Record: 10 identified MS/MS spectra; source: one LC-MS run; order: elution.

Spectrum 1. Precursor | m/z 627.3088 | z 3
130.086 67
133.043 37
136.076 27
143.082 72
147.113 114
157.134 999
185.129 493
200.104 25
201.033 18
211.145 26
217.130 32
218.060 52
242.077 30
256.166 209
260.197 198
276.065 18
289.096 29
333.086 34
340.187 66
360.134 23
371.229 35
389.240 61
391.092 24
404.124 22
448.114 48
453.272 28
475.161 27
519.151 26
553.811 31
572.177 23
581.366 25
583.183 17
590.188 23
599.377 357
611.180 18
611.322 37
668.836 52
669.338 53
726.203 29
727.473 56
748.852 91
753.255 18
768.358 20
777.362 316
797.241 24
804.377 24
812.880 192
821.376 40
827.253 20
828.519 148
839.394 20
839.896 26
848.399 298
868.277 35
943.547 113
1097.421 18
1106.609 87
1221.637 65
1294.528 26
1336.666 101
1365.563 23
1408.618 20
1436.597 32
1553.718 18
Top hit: AIAAGC(+57.02)DDYDTKPIEIK (0.99)
Bond coverage: 14 of 16
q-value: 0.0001
Protein's organism: Synechocystis sp.
Observed mass: 1878.905 Da
Assigned peaks:
130.086 67 y1-NH3
133.043 37 Imm-C(cam)
136.076 27 Imm-Y
143.082 72 AA internal
147.113 114 y1
157.134 999 a2
185.129 493 b2
200.104 25 AAG internal
201.033 18 n/a
211.145 26 PI internal
217.130 32 n/a
218.060 52 GC(+57.02) internal
242.077 30 n/a
256.166 209 b3
260.197 198 y2
276.065 18 C(+57.02)D internal
289.096 29 AGC(+57.02) internal
333.086 34 GC(+57.02)D internal
340.187 66 PIE internal
360.134 23 AAGC(+57.02) internal
371.229 35 y3-H2O
389.240 61 y3
391.092 24 C(+57.02)DD internal
404.124 22 AGC(+57.02)D internal
448.114 48 GC(+57.02)DD internal
453.272 28 PIEI internal
475.161 27 n/a
519.151 26 n/a
553.811 31 y9^2+
572.177 23 n/a
581.366 25 y5-H2O
583.183 17 n/a
590.188 23 n/a
599.377 357 y5
611.180 18 n/a
611.322 37 y10^2+
668.836 52 y11^2+
669.338 53 y11^2+ isotope
726.203 29 n/a
727.473 56 y6
748.852 91 y12^2+
753.255 18 n/a
768.358 20 y13-H2O^2+
777.362 316 y13^2+
797.241 24 n/a
804.377 24 n/a
812.880 192 y14^2+
821.376 40 n/a
827.253 20 n/a
828.519 148 y7
839.394 20 y15-H2O^2+
839.896 26 y15-H2O^2+ isotope
848.399 298 y15^2+
868.277 35 n/a
943.547 113 y8
1097.421 18 n/a
1106.609 87 y9
1221.637 65 y10
1294.528 26 n/a
1336.666 101 y11
1365.563 23 n/a
1408.618 20 n/a
1436.597 32 n/a
1553.718 18 y13

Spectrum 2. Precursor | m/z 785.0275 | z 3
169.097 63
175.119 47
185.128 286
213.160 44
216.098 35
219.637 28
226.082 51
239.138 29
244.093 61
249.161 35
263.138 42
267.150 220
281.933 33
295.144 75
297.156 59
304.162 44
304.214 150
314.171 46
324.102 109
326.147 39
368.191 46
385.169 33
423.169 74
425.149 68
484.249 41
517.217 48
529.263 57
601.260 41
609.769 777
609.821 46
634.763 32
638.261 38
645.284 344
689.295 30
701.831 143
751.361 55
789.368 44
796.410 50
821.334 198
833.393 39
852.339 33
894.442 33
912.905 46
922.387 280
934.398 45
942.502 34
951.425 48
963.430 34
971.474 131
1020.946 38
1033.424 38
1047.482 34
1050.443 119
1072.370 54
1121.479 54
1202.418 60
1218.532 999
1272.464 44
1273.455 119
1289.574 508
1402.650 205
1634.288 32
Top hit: AIENTC(+57.02)YVIAPAQTGC(+57.02)HYER (0.99)
Bond coverage: 15 of 19
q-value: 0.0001
Protein's organism: Synechocystis sp.
Observed mass: 2352.061 Da
Assigned peaks:
169.097 63 AP internal
175.119 47 y1
185.128 286 b2
213.160 44 VI internal
216.098 35 NT internal
219.637 28 n/a
226.082 51 EN-H2O internal
239.138 29 n/a
244.093 61 EN internal
249.161 35 n/a
263.138 42 YV internal
267.150 220 n/a
281.933 33 n/a
295.144 75 n/a
297.156 59 PAQ internal
304.162 44 y2
304.214 150 n/a
314.171 46 b3
324.102 109 C(+57.02)Y internal
326.147 39 n/a
368.191 46 APAQ internal
385.169 33 n/a
423.169 74 C(+57.02)YV internal
425.149 68 TC(+57.02)Y internal
484.249 41 n/a
517.217 48 y8-NH3^2+
529.263 57 b5
601.260 41 y10-NH3^2+
609.769 777 y10^2+
609.821 46 n/a
634.763 32 n/a
638.261 38 n/a
645.284 344 y11^2+
689.295 30 b6
701.831 143 y12^2+
751.361 55 y13^2+
789.368 44 n/a
796.410 50 n/a
821.334 198 y6
833.393 39 n/a
852.339 33 n/a
894.442 33 n/a
912.905 46 y15^2+
922.387 280 y7
934.398 45 b8-NH3
942.502 34 n/a
951.425 48 b8
963.430 34 y16^2+
971.474 131 n/a
1020.946 38 n/a
1033.424 38 y8-NH3
1047.482 34 b9-NH3
1050.443 119 y8
1072.370 54 n/a
1121.479 54 y9
1202.418 60 n/a
1218.532 999 y10
1272.464 44 n/a
1273.455 119 n/a
1289.574 508 y11
1402.650 205 y12
1634.288 32 n/a

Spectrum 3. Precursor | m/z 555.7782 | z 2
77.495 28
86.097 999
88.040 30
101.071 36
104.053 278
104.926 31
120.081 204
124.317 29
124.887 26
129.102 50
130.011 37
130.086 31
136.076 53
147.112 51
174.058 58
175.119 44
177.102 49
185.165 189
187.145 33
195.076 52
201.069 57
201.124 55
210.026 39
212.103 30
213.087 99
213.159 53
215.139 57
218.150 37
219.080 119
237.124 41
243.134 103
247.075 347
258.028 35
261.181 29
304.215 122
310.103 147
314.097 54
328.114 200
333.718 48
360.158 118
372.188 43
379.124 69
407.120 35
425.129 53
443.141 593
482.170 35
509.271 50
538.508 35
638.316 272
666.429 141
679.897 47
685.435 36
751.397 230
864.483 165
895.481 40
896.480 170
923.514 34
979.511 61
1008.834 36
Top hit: MDLLEYQAK (0.99)
Bond coverage: 7 of 8
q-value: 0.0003
Protein's organism: Synechocystis sp.
Observed mass: 1109.542 Da
Assigned peaks:
77.495 28 n/a
86.097 999 Imm-L/I
88.040 30 Imm-D
101.071 36 Imm-Q
104.053 278 Imm-M
104.926 31 n/a
120.081 204 n/a
124.317 29 n/a
124.887 26 n/a
129.102 50 y1-H2O
130.011 37 n/a
130.086 31 y1-NH3
136.076 53 Imm-Y
147.112 51 y1
174.058 58 n/a
175.119 44 n/a
177.102 49 n/a
185.165 189 n/a
187.145 33 n/a
195.076 52 n/a
201.069 57 n/a
201.124 55 y2-NH3
210.026 39 n/a
212.103 30 n/a
213.087 99 n/a
213.159 53 n/a
215.139 57 LE-CO internal
218.150 37 y2
219.080 119 a2
237.124 41 n/a
243.134 103 LE internal
247.075 347 b2
258.028 35 n/a
261.181 29 n/a
304.215 122 n/a
310.103 147 n/a
314.097 54 n/a
328.114 200 n/a
333.718 48 n/a
360.158 118 b3
372.188 43 n/a
379.124 69 n/a
407.120 35 n/a
425.129 53 n/a
443.141 593 n/a
482.170 35 n/a
509.271 50 y4
538.508 35 n/a
638.316 272 y5
666.429 141 n/a
679.897 47 n/a
685.435 36 n/a
751.397 230 y6
864.483 165 y7
895.481 40 n/a
896.480 170 n/a
923.514 34 n/a
979.511 61 y8
1008.834 36 n/a

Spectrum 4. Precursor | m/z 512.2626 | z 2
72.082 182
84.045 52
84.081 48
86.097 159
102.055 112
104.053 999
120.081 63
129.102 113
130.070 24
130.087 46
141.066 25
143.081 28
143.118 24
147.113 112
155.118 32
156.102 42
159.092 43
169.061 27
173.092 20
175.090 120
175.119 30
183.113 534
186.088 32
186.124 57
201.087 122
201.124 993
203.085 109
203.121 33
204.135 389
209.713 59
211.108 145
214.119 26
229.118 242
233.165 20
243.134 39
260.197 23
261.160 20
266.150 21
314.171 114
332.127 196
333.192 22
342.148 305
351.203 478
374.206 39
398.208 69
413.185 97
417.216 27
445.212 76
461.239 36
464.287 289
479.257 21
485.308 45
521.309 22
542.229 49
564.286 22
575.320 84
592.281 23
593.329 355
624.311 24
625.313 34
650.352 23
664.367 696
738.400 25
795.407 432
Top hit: EVMAELFGK (0.99)
Bond coverage: 7 of 8
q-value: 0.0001
Protein's organism: Synechocystis sp.
Observed mass: 1022.511 Da
Assigned peaks:
72.082 182 Imm-V
84.045 52 Imm-E-H2O
84.081 48 Imm-K-NH3
86.097 159 Imm-L/I
102.055 112 a1
104.053 999 Imm-M
120.081 63 Imm-F
129.102 113 y1-H2O
130.070 24 n/a
130.087 46 y1-NH3
141.066 25 n/a
143.081 28 n/a
143.118 24 n/a
147.113 112 y1
155.118 32 n/a
156.102 42 n/a
159.092 43 n/a
169.061 27 n/a
173.092 20 AE-CO internal
175.090 120 MA-CO internal
175.119 30 n/a
183.113 534 n/a
186.088 32 n/a
186.124 57 y2-H2O
201.087 122 AE internal
201.124 993 a2
203.085 109 MA internal
203.121 33 n/a
204.135 389 y2
209.713 59 n/a
211.108 145 b2-H2O
214.119 26 n/a
229.118 242 b2
233.165 20 LF-CO internal
243.134 39 EL internal
260.197 23 n/a
261.160 20 LF internal
266.150 21 n/a
314.171 114 AEL internal
332.127 196 MAE internal
333.192 22 y3-H2O
342.148 305 b3-H2O
351.203 478 y3
374.206 39 n/a
398.208 69 y7^2+
413.185 97 b4-H2O
417.216 27 n/a
445.212 76 MAEL internal
461.239 36 AELF internal
464.287 289 y4
479.257 21 n/a
485.308 45 n/a
521.309 22 n/a
542.229 49 b5-H2O
564.286 22 n/a
575.320 84 y5-H2O
592.281 23 n/a
593.329 355 y5
624.311 24 n/a
625.313 34 n/a
650.352 23 n/a
664.367 696 y6
738.400 25 n/a
795.407 432 y7

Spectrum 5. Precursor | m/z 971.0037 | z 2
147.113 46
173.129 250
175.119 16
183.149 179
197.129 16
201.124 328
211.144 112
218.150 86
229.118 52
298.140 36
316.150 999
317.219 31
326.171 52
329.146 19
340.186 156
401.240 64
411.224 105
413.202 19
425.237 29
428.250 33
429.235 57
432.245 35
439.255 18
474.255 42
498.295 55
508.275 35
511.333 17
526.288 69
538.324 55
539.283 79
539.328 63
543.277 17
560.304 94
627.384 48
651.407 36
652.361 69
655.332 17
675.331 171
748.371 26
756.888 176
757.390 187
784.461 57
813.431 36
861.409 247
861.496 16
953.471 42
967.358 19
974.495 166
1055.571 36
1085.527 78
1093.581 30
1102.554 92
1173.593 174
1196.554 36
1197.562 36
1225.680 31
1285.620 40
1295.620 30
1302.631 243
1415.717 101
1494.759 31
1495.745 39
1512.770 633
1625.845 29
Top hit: SLDLPIEAQLWDQDVAK (0.99)
Bond coverage: 15 of 16
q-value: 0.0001
Protein's organism: Synechocystis sp.
Observed mass: 1939.993 Da
Assigned peaks:
147.113 46 y1
173.129 250 a2
175.119 16 n/a
183.149 179 LP-CO internal
197.129 16 n/a
201.124 328 b2
211.144 112 LP internal
218.150 86 y2
229.118 52 LD internal
298.140 36 b3-H2O
316.150 999 b3
317.219 31 y3
326.171 52 DLP internal
329.146 19 EAQ internal
340.186 156 PIE internal
401.240 64 a4
411.224 105 b4-H2O
413.202 19 n/a
425.237 29 n/a
428.250 33 n/a
429.235 57 b4
432.245 35 y4
439.255 18 LDLP internal
474.255 42 n/a
498.295 55 a5
508.275 35 b5-H2O
511.333 17 n/a
526.288 69 b5
538.324 55 n/a
539.283 79 PIEAQ internal
539.328 63 n/a
543.277 17 y5-NH3
560.304 94 y5
627.384 48 n/a
651.407 36 n/a
652.361 69 n/a
655.332 17 n/a
675.331 171 y6
748.371 26 y13-NH3^2+
756.888 176 y13^2+
757.390 187 y13^2+ isotope
784.461 57 n/a
813.431 36 y14^2+
861.409 247 y7
861.496 16 n/a
953.471 42 n/a
967.358 19 n/a
974.495 166 y8
1055.571 36 n/a
1085.527 78 y9-NH3
1093.581 30 n/a
1102.554 92 y9
1173.593 174 y10
1196.554 36 n/a
1197.562 36 n/a
1225.680 31 n/a
1285.620 40 n/a
1295.620 30 n/a
1302.631 243 y11
1415.717 101 y12
1494.759 31 y13-H2O
1495.745 39 y13-NH3
1512.770 633 y13
1625.845 29 y14

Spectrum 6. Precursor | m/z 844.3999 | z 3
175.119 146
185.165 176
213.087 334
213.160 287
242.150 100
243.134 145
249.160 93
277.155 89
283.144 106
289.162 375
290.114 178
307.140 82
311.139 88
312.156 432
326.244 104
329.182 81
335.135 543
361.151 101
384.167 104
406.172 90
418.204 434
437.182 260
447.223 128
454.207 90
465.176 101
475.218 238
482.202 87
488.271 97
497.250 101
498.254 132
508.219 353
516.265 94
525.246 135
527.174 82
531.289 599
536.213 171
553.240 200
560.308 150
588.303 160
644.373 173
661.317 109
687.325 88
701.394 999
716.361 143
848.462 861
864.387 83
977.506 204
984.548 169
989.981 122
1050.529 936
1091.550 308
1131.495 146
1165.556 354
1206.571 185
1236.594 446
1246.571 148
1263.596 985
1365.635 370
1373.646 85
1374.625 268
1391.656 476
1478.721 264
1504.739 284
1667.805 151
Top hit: GNYFAPDVYLQGDNEFGLLENR (0.98)
Bond coverage: 17 of 21
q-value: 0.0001
Protein's organism: Synechocystis sp.
Observed mass: 2530.178 Da
Assigned peaks:
175.119 146 y1
185.165 176 n/a
213.087 334 PD internal
213.160 287 n/a
242.150 100 LQ internal
243.134 145 LE internal
249.160 93 YL-CO internal
277.155 89 YL internal
283.144 106 YF-CO internal
289.162 375 y2
290.114 178 n/a
307.140 82 a3
311.139 88 YF internal
312.156 432 PDV internal
326.244 104 n/a
329.182 81 n/a
335.135 543 b3
361.151 101 n/a
384.167 104 n/a
406.172 90 n/a
418.204 434 y3
437.182 260 n/a
447.223 128 EFGL internal
454.207 90 a4
465.176 101 b4-NH3
475.218 238 PDVY internal
482.202 87 b4
488.271 97 n/a
497.250 101 n/a
498.254 132 n/a
508.219 353 n/a
516.265 94 n/a
525.246 135 a5
527.174 82 n/a
531.289 599 y4
536.213 171 b5-NH3
553.240 200 b5
560.308 150 n/a
588.303 160 PDVYL internal
644.373 173 y5
661.317 109 n/a
687.325 88 y12-H2O^2+
701.394 999 y6
716.361 143 PDVYLQ internal
848.462 861 y7
864.387 83 b8
977.506 204 y8
984.548 169 n/a
989.981 122 y17^2+
1050.529 936 n/a
1091.550 308 y9
1131.495 146 n/a
1165.556 354 n/a
1206.571 185 y10
1236.594 446 n/a
1246.571 148 y11-NH3
1263.596 985 y11
1365.635 370 n/a
1373.646 85 y12-H2O
1374.625 268 y12-NH3
1391.656 476 y12
1478.721 264 n/a
1504.739 284 y13
1667.805 151 y14

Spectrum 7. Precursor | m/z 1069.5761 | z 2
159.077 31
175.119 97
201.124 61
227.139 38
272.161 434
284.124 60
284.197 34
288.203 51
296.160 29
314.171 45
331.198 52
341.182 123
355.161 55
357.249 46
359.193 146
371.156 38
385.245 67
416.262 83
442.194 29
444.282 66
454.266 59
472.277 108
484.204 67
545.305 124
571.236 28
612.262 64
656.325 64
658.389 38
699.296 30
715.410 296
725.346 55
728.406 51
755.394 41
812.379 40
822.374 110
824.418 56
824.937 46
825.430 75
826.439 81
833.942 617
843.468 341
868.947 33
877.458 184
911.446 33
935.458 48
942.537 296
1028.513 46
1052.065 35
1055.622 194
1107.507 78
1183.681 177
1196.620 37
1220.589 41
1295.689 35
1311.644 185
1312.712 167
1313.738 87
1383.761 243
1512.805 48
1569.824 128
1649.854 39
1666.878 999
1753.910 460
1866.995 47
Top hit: TGIISPGEAEQLVQGLEQIR (0.99)
Bond coverage: 18 of 19
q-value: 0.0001
Protein's organism: Synechocystis sp.
Observed mass: 2137.138 Da
Assigned peaks:
159.077 31 b2
175.119 97 y1
201.124 61 IS internal
227.139 38 n/a
272.161 434 b3
284.124 60 PGE internal
284.197 34 GII internal
288.203 51 y2
296.160 29 n/a
314.171 45 n/a
331.198 52 n/a
341.182 123 n/a
355.161 55 PGEA internal
357.249 46 a4
359.193 146 n/a
371.156 38 SPGE internal
385.245 67 b4
416.262 83 y3
442.194 29 n/a
444.282 66 a5
454.266 59 b5-H2O
472.277 108 b5
484.204 67 PGEAE internal
545.305 124 y4
571.236 28 n/a
612.262 64 PGEAEQ internal
656.325 64 n/a
658.389 38 y5
699.296 30 n/a
715.410 296 y6
725.346 55 n/a
728.406 51 n/a
755.394 41 b8
812.379 40 n/a
822.374 110 n/a
824.418 56 n/a
824.937 46 y15-H2O^2+
825.430 75 y15-NH3^2+
826.439 81 b9
833.942 617 y15^2+
843.468 341 y7
868.947 33 y16-NH3^2+
877.458 184 y16^2+
911.446 33 n/a
935.458 48 n/a
942.537 296 y8
1028.513 46 n/a
1052.065 35 n/a
1055.622 194 y9
1107.507 78 n/a
1183.681 177 y10
1196.620 37 b12
1220.589 41 n/a
1295.689 35 b13
1311.644 185 n/a
1312.712 167 y11
1313.738 87 n/a
1383.761 243 y12
1512.805 48 y13
1569.824 128 y14
1649.854 39 y15-NH3
1666.878 999 y15
1753.910 460 y16
1866.995 47 y17

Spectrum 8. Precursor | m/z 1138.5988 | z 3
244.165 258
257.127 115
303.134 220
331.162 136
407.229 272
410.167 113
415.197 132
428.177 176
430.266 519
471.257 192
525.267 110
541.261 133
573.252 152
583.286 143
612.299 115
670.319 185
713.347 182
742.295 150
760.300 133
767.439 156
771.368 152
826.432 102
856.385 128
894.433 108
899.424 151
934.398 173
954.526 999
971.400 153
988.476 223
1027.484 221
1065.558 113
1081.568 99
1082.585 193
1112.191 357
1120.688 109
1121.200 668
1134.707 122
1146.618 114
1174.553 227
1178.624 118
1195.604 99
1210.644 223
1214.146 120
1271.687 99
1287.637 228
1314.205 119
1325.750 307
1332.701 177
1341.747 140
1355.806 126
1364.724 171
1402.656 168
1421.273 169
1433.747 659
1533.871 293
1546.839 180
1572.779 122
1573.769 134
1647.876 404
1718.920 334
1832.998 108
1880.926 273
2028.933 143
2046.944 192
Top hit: SLDQELTSLAGTLHDGLEPLLQQPGQLEPSVK (0.90)
Bond coverage: 11 of 31
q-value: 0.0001
Observed mass: 3412.775 Da
Assigned peaks:
244.165 258 n/a
257.127 115 n/a
303.134 220 n/a
331.162 136 n/a
407.229 272 n/a
410.167 113 n/a
415.197 132 n/a
428.177 176 n/a
430.266 519 y4
471.257 192 n/a
525.267 110 PGQLE internal
541.261 133 n/a
573.252 152 b5
583.286 143 n/a
612.299 115 n/a
670.319 185 n/a
713.347 182 n/a
742.295 150 n/a
760.300 133 n/a
767.439 156 y14^2+
771.368 152 n/a
826.432 102 n/a
856.385 128 n/a
894.433 108 n/a
899.424 151 n/a
934.398 173 n/a
954.526 999 y9
971.400 153 n/a
988.476 223 n/a
1027.484 221 n/a
1065.558 113 y10-NH3
1081.568 99 n/a
1082.585 193 y10
1112.191 357 n/a
1120.688 109 n/a
1121.200 668 n/a
1134.707 122 n/a
1146.618 114 n/a
1174.553 227 n/a
1178.624 118 y22^2+
1195.604 99 n/a
1210.644 223 y11
1214.146 120 y23^2+
1271.687 99 n/a
1287.637 228 n/a
1314.205 119 y25^2+
1325.750 307 n/a
1332.701 177 n/a
1341.747 140 n/a
1355.806 126 n/a
1364.724 171 y26^2+
1402.656 168 n/a
1421.273 169 y27^2+
1433.747 659 n/a
1533.871 293 y14
1546.839 180 n/a
1572.779 122 n/a
1573.769 134 n/a
1647.876 404 n/a
1718.920 334 n/a
1832.998 108 y17
1880.926 273 b18
2028.933 143 n/a
2046.944 192 n/a

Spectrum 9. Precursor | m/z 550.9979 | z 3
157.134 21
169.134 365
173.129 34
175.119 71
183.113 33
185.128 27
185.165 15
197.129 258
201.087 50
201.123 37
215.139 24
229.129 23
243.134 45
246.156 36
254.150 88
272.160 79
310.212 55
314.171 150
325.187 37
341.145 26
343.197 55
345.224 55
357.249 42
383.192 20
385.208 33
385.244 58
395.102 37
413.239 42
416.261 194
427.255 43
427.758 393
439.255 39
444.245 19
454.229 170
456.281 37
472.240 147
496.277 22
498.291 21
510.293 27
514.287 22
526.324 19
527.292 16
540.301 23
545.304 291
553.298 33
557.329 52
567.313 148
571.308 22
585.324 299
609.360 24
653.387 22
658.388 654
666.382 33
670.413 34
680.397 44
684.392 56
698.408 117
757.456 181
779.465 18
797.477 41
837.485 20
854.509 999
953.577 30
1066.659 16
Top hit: ISAIAELVPVLEAVAR (0.99)
Bond coverage: 14 of 15
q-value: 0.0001
Protein's organism: Synechocystis sp.
Observed mass: 1649.972 Da
Assigned peaks:
157.134 21 AI-CO internal
169.134 365 VP-CO internal
173.129 34 a2
175.119 71 y1
183.113 33 b2-H2O
185.128 27 AI internal
185.165 15 n/a
197.129 258 VP internal
201.087 50 AE internal
201.123 37 b2
215.139 24 EL-CO internal
229.129 23 y2-NH3
243.134 45 EL internal
246.156 36 y2
254.150 88 b3-H2O
272.160 79 b3
310.212 55 LVP internal
314.171 150 IAE internal
325.187 37 n/a
341.145 26 n/a
343.197 55 SAIA internal
345.224 55 y3
357.249 42 a4
383.192 20 n/a
385.208 33 AIAE internal
385.244 58 b4
395.102 37 n/a
413.239 42 AELV internal
416.261 194 y4
427.255 43 IAEL internal
427.758 393 y8^2+
439.255 39 ELVP internal
444.245 19 n/a
454.229 170 n/a
456.281 37 b5
472.240 147 n/a
496.277 22 n/a
498.291 21 n/a
510.293 27 PVLEA internal
514.287 22 n/a
526.324 19 n/a
527.292 16 y5-H2O
540.301 23 n/a
545.304 291 y5
553.298 33 n/a
557.329 52 a6
567.313 148 b6-H2O
571.308 22 n/a
585.324 299 b6
609.360 24 PVLEAV internal
653.387 22 n/a
658.388 654 y6
666.382 33 n/a
670.413 34 a7
680.397 44 b7-H2O
684.392 56 n/a
698.408 117 b7
757.456 181 y7
779.465 18 b8-H2O
797.477 41 b8
837.485 20 y8-NH3
854.509 999 y8
953.577 30 y9
1066.659 16 y10

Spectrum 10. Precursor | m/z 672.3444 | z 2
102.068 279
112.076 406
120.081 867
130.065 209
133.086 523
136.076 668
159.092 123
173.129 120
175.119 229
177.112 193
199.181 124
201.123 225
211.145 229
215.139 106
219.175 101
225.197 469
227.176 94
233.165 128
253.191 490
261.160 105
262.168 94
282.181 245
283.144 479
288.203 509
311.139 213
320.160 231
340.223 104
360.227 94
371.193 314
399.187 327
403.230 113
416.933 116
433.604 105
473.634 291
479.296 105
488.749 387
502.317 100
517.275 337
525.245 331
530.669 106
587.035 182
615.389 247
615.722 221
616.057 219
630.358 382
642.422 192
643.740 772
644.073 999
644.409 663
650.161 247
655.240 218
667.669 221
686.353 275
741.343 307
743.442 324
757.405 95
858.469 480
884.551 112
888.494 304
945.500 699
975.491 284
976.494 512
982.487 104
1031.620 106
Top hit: (-17.03)-QSSLSDLLNDLR (0.99)
Bond coverage: 8 of 11
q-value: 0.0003
Protein's organism: Synechocystis sp.
Observed mass: 1342.674 Da
Assigned peaks:
102.068 279 n/a
112.076 406 n/a
120.081 867 n/a
130.065 209 n/a
133.086 523 n/a
136.076 668 n/a
159.092 123 n/a
173.129 120 n/a
175.119 229 y1
177.112 193 n/a
199.181 124 n/a
201.123 225 n/a
211.145 229 n/a
215.139 106 n/a
219.175 101 n/a
225.197 469 n/a
227.176 94 n/a
233.165 128 n/a
253.191 490 n/a
261.160 105 n/a
262.168 94 n/a
282.181 245 n/a
283.144 479 n/a
288.203 509 y2
311.139 213 n/a
320.160 231 n/a
340.223 104 n/a
360.227 94 n/a
371.193 314 a4
399.187 327 b4
403.230 113 y3
416.933 116 n/a
433.604 105 n/a
473.634 291 n/a
479.296 105 n/a
488.749 387 n/a
502.317 100 n/a
517.275 337 y4
525.245 331 n/a
530.669 106 n/a
587.035 182 n/a
615.389 247 n/a
615.722 221 n/a
616.057 219 n/a
630.358 382 y5
642.422 192 n/a
643.740 772 n/a
644.073 999 n/a
644.409 663 n/a
650.161 247 n/a
655.240 218 n/a
667.669 221 n/a
686.353 275 n/a
741.343 307 n/a
743.442 324 y6
757.405 95 n/a
858.469 480 y7
884.551 112 n/a
888.494 304 n/a
945.500 699 y8
975.491 284 n/a
976.494 512 n/a
982.487 104 n/a
1031.620 106 n/a

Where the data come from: Species: Synechocystis sp. PCC 6803 substr. GT-I. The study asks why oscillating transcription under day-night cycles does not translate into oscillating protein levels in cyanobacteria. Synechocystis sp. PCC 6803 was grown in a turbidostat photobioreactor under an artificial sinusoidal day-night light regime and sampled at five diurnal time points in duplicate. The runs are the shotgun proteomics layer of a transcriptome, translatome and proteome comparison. Bead-beating lysis in 8 M urea/TEAB, DTT/CAA reduction-alkylation, Lys-C then trypsin digestion, C18 Sep-Pak cleanup; nanoLC on 50 cm C18 column, 90 min gradient, Q Exactive HF data-dependent Top 8 acquisition. The sample: strain: PCC 6803 substrain GT-I; material: cells; medium: BG-11; setting: turbidostat photobioreactor, artificial day-night light regime, 7% CO2. Proteins were cut into peptides with trypsin. Mass spectrometer: Q Exactive HF. Fragmentation method: HCD.